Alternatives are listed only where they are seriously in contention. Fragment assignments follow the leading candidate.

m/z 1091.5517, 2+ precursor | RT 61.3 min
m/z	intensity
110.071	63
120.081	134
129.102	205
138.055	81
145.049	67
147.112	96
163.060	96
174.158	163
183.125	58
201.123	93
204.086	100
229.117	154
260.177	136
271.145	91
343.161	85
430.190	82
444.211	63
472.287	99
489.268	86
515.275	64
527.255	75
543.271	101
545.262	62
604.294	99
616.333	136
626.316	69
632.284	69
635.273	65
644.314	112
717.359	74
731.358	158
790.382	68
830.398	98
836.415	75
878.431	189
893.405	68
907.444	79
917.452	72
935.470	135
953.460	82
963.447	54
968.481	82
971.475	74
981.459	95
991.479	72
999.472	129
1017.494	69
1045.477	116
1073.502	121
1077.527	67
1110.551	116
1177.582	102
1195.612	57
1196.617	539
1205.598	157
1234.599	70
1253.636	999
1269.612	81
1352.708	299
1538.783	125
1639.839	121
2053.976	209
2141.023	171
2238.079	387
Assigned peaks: 147.11 is y1 +K, 489.27 is y5, 604.29 is y6 +D, 1196.62 is y12, 1253.64 is y13 +G, 1352.71 is y14 +V, 1538.78 is y15 +W, 1639.84 is y16 +T, 430.19 is b5, 543.27 is b6 +I, 644.31 is b7 +T, 830.40 is b8 +W, 129.10 is y1-H2O, 626.32 is b7-H2O, 968.48 is b10-H2O, 616.33 is a7, 343.16 is int. DAVG
Rank 1: VADSGITWVGPPADVIDAVGDK
Probability correct: 0.90
Mods: none; Elemental formula: C97H152N24O33; Theoretical neutral mass: 2181.0954 Da; Mass error: -3.0 ppm; Share of listed intensity explained: 41%; Cleavages seen: 9 of 21; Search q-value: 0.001; Precursor neutral mass: 2181.089 Da

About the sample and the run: Peptides were produced with trypsin as the protease.